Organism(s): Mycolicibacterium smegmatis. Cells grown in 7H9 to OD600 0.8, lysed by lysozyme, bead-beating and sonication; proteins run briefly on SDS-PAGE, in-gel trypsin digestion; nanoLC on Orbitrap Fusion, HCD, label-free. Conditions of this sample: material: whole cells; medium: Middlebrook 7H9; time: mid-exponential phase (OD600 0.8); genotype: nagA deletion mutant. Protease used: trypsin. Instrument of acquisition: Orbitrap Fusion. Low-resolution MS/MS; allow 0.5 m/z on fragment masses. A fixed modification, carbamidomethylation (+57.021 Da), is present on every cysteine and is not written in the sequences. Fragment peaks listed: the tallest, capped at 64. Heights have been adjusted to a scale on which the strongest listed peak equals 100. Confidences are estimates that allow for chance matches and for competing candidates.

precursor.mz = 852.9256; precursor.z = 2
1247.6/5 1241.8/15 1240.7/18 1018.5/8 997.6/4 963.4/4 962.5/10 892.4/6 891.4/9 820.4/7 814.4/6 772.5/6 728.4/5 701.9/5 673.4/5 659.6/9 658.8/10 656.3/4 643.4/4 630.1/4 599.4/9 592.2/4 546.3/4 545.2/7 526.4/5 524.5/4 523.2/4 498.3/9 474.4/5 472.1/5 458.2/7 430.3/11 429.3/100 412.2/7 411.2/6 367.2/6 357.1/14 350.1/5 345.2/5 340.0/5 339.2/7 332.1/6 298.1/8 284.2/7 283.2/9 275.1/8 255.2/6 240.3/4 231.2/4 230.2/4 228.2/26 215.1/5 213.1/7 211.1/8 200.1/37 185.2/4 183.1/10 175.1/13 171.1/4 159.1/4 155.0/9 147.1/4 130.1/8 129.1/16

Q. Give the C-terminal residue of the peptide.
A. Lysine (K).

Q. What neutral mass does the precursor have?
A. The calculation (m/z − 1.00728) × 2 returns 1703.837 Da.

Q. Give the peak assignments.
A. 429.3 y4, 200.1 a2, 228.2 b2, 129.1 y1-H2O, 357.1 b3, 430.3 y4 M+1, 962.5 y9, 599.4 y6, 891.4 y8, 498.3 b5-NH3, 211.1 b2-NH3, 275.1 y2, 412.2 y4-NH3, 339.2 b3-H2O, 458.2 b4, 332.1 y3, 892.4 y8 M+1, 411.2 y4-H2O, 814.4 b8, 728.4 y7, 1247.6 y12, 147.1 y1, 630.1 b6, 963.4 y9 M+1

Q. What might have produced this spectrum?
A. NLETGDIAYEGIPGQK (very strong)

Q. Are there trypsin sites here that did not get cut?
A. Missed cleavages: none.